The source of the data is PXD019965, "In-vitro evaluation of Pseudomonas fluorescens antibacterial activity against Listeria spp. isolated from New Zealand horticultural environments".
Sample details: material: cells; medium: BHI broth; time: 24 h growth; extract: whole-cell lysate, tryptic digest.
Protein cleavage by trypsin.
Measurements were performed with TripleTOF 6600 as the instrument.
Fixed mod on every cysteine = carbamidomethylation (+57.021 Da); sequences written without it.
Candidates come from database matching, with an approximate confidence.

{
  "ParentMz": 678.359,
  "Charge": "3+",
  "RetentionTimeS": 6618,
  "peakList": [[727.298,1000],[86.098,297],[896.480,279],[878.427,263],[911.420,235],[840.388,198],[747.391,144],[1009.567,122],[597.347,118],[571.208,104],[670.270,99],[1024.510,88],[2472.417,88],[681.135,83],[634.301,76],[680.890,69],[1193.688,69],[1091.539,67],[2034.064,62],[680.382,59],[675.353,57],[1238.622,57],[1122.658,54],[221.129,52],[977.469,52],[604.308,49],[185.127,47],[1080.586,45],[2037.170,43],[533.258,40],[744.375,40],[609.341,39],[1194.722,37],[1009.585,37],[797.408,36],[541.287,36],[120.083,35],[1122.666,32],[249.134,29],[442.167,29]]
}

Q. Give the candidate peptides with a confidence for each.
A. IAEQVAAAAALIALGVENGHD
Est. probability: 0.99
Not ruled out: none in contention

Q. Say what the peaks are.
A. 442.167 -> y4, 571.208 -> y5, 670.270 -> y6, 727.298 -> y7, 840.388 -> y8, 911.420 -> y9, 1024.510 -> y10, 185.127 -> b2, 896.480 -> b10, 1009.567 -> b11, 1122.658 -> b12, 1193.688 -> b13, 86.098 -> immonium L/I

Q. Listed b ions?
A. b2, b10, b11, b12 and b13.

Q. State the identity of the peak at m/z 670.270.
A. You are looking at y6 at m/z 670.270, which corresponds to the last 6 residues (VENGHD), charge 1+.

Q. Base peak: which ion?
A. The peak at m/z 727.298 belongs to y7, i.e. the last 7 residues (GVENGHD), charge 1+.